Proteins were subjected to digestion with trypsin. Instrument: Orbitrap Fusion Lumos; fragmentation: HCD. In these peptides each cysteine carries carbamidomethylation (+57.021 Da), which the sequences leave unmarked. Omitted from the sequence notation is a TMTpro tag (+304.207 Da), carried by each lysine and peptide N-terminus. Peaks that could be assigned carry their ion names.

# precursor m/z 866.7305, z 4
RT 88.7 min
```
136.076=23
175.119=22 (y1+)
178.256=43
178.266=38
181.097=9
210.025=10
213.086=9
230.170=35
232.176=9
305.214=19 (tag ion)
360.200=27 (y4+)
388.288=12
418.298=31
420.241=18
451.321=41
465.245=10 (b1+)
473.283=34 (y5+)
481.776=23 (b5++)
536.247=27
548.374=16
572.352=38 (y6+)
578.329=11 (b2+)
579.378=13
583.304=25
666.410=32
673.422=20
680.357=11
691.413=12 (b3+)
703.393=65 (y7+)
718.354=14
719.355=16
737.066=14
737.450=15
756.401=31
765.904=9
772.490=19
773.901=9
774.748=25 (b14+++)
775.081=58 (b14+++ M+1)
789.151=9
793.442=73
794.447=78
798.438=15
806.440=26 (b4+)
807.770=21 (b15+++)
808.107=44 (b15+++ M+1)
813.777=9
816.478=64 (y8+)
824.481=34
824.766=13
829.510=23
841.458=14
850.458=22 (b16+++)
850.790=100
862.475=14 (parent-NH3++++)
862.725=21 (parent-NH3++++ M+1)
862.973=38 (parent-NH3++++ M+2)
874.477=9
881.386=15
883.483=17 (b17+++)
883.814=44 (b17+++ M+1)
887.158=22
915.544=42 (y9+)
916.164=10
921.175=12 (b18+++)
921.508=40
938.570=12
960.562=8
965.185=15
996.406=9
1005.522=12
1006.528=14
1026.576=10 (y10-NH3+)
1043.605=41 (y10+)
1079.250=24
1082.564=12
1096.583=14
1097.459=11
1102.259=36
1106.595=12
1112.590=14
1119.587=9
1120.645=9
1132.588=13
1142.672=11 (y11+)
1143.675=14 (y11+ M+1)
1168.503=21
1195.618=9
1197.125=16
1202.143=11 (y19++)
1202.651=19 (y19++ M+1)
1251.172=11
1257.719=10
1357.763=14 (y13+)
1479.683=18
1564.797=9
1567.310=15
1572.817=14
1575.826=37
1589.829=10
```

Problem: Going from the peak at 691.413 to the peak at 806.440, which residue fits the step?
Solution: A gap of 115.027 fits aspartate (D), residue mass 115.027.

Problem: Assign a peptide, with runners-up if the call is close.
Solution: {"CLLDRVPEEEKETNVQVLMVLGAGR": "near certain, 99%"}
Likely also present: DYPLPDVAHVTM[Oxidation]LSASQK [z=3] - y1+ 451.32, y2+ 579.38, b2+ 583.30, y3+ 666.41, b3+ 680.36, y4+ 737.45, b4+ 793.44, y5+ 824.48, b6+ 1005.52